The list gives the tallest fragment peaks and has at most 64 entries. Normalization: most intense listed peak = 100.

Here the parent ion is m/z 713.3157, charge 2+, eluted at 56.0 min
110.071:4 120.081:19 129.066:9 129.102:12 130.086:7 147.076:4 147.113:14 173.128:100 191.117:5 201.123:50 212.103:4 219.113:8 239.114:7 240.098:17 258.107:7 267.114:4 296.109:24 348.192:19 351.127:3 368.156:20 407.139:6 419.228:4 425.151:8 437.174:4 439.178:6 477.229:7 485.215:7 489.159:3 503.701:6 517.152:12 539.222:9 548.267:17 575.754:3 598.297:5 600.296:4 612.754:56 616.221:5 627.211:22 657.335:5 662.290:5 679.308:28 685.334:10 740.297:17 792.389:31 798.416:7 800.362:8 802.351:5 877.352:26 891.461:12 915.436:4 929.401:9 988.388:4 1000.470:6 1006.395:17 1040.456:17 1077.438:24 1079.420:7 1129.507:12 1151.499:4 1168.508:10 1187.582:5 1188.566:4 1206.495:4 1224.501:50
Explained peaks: y1-H2O at 129.102; y1-NH3 at 130.086; y1 at 147.113; b2-H2O at 240.098; b2 at 258.107; y3 at 348.192; b3-H2O at 368.156; y4 at 477.229; b4-H2O at 517.152; y5 at 548.267; y10-H2O^2 at 575.754; b5-H2O at 616.221; y6-NH3 at 662.290; y6 at 679.308; y7 at 792.389; y8 at 891.461; y9 at 1040.456; y10-NH3 at 1151.499; y10 at 1168.508
Peptide call: EQQC[+45.9877]VIMAENSK - 99%
Molecular formula: C56H96N16O21S3
Calculated monoisotopic mass: 1424.6098 Da
Error: +4.9 ppm
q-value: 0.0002
Residues the ladder does not order: E1-Q2, N10-S11

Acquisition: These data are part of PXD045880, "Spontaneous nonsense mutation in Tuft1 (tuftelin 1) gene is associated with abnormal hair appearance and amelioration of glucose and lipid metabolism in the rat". The sample originates from Rattus norvegicus. Liver powder solubilised in 1% SDS, reduced with TCEP, alkylated with MMTS, SP4 cleanup, Lys-C/trypsin digestion, C18 desalting; 50 cm C18 nanoLC, 120 min gradient, Orbitrap Exploris 480 DDA with FAIMS (-40/-60 V). Recorded for this sample: strain: BXH6 recombinant inbred; material: liver; genotype: Tuft1 nonsense mutant. Peptides were generated by digestion with trypsin. Which instrument and fragmentation? Orbitrap Exploris 480 and HCD.